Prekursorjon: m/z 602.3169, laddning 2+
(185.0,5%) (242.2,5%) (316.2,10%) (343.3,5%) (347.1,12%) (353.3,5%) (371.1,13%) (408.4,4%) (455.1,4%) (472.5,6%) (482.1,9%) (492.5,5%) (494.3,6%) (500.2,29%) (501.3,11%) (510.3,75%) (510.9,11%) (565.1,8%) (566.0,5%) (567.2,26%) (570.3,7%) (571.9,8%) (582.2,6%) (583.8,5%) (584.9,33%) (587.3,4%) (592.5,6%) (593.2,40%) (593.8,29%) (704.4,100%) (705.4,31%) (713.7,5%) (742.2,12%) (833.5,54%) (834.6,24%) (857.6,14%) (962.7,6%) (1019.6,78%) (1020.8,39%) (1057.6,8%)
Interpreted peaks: 347.1 y3, 494.3 y4, 704.4 y6, 833.5 y7, 962.7 y8, 1019.6 y9, 510.3 y9 2+, 567.2 y10 2+, 185.0 b2, 371.1 b4, 500.2 b5, 857.6 b8, 1057.6 b10, 408.4 y7-H2O 2+, 353.3 b4-H2O, 343.3 a4, 482.1 y8 2+ or b5-H2O, 593.2 parent-H2O 2+, 501.3 b5 iso1, 705.4 y6 iso1, 834.6 y7 iso1, 1020.8 y9 iso1
Potential peptides:
#1 ALGEEPLM[Oxidation]SLK	secure, 99%
Formula: C52H90N12O18S; Bond coverage: 8 of 10; Residues whose order the peaks leave open: P6-L7, S9-L10

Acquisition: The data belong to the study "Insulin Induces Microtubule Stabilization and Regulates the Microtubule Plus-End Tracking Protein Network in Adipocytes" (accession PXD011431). Species in the dataset: Rattus norvegicus and Mus musculus. Fragment tolerance: 0.5 m/z.